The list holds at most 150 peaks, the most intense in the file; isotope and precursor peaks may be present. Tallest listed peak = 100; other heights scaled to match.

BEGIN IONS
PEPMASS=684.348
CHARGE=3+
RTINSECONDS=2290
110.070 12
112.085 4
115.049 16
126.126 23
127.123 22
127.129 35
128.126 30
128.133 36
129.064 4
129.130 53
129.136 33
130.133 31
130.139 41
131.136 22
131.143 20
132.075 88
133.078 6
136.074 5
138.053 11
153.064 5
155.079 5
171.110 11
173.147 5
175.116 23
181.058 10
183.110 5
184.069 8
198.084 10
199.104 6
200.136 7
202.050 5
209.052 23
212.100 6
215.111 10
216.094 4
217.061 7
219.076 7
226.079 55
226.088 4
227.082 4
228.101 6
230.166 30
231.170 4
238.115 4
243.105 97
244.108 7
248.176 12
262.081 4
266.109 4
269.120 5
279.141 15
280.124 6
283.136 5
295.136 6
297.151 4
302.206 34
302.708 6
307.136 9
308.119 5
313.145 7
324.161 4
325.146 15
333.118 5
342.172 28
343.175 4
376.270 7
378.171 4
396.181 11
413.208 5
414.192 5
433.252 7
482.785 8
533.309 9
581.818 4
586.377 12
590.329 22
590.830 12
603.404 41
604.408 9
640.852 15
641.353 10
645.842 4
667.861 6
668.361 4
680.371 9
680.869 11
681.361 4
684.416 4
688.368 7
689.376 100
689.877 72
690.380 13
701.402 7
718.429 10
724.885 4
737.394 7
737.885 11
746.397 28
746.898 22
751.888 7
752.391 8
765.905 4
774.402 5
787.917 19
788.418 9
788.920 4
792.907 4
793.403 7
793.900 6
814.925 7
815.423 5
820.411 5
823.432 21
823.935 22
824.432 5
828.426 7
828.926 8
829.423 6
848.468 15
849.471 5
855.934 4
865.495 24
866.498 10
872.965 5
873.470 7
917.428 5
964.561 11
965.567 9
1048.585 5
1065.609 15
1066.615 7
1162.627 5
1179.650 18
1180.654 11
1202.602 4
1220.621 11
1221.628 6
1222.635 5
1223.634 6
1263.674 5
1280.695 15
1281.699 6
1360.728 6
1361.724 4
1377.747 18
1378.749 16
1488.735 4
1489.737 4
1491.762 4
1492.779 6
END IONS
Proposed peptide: NQVAM(+15.99)NPTNTVFDAK(+229.16)R
ID confidence: confident
Modifications: oxidation on M5 and a TMT 6/10/11-plex tag on K15; Calculated monoisotopic mass: 2050.0469 Da; Backbone bonds with an ion: 13 of 15; Protein match: Heat shock cognate 71 kDa protein (Hspa8, P63017); Residues: 57-72; Taxon: Mus musculus; Observed mass: 2050.022 Da; Residues the ladder does not order: N1-Q2, A14-K15
Assigned peaks: 112.085 = Imm-R-NH3; 126.126 = reporter; 127.123 = reporter; 127.129 = reporter; 128.126 = reporter; 128.133 = reporter; 129.130 = reporter; 129.136 = reporter; 130.133 = reporter; 130.139 = reporter; 131.136 = reporter; 131.143 = reporter; 171.110 = int. VA; 175.116 = y1; 198.084 = int. TN-H2O; 199.104 = int. PT; 212.100 = int. NP; 215.111 = a2; 216.094 = int. TN; 219.076 = int. AM(+15.99); 226.079 = b2-NH3; 227.082 = b2-NH3 iso1; 230.166 = intact tag; 231.170 = intact tag iso1; 243.105 = b2; 244.108 = b2 iso1; 262.081 = int. M(+15.99)N; 295.136 = int. NPT-H2O; 302.206 = y3^2+; 302.708 = y3^2+ iso1; 313.145 = int. NPT; 324.161 = b3-H2O; 325.146 = b3-NH3; 333.118 = int. AM(+15.99)N; 342.172 = b3; 343.175 = b3 iso1; 396.181 = b4-NH3; 413.208 = b4; 414.192 = int. PTNT; 433.252 = y5^2+; 482.785 = y6^2+; 533.309 = y7^2+; 581.818 = y8-NH3^2+; 586.377 = y3-NH3; 590.329 = y8^2+; 590.830 = y8^2+ iso1; 603.404 = y3; 604.408 = y3 iso1; 640.852 = y9^2+; 641.353 = y9^2+ iso1; 680.371 = y10-H2O^2+; 680.869 = y10-NH3^2+; 689.376 = y10^2+; 689.877 = y10^2+ iso1; 690.380 = y10^2+ iso2; 701.402 = y4-NH3; 718.429 = y4; 737.394 = y11-H2O^2+; 737.885 = y11-NH3^2+; 746.397 = y11^2+; 746.898 = y11^2+ iso1; 848.468 = y5-NH3; 849.471 = y5-NH3 iso1; 865.495 = y5; 866.498 = y5 iso1; 964.561 = y6; 965.567 = y6 iso1; 1048.585 = y7-NH3; 1065.609 = y7; 1066.615 = y7 iso1; 1162.627 = y8-NH3; 1179.650 = y8; 1180.654 = y8 iso1; 1263.674 = y9-NH3; 1280.695 = y9; 1281.699 = y9 iso1; 1360.728 = y10-NH3; 1361.724 = y10-NH3 iso1; 1377.747 = y10; 1378.749 = y10 iso1

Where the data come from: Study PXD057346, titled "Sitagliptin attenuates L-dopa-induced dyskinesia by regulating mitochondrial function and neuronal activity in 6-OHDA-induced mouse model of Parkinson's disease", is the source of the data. The biological source of the sample is Mus musculus. Sample conditions: run type: fraction series; material: striatum; mixed conditions: vehicle + L-dopa and sitagliptin + L-dopa; fraction: fraction 01. The enzyme used for digestion was trypsin. The spectra come from Orbitrap Exploris 240, and fragmentation was by HCD.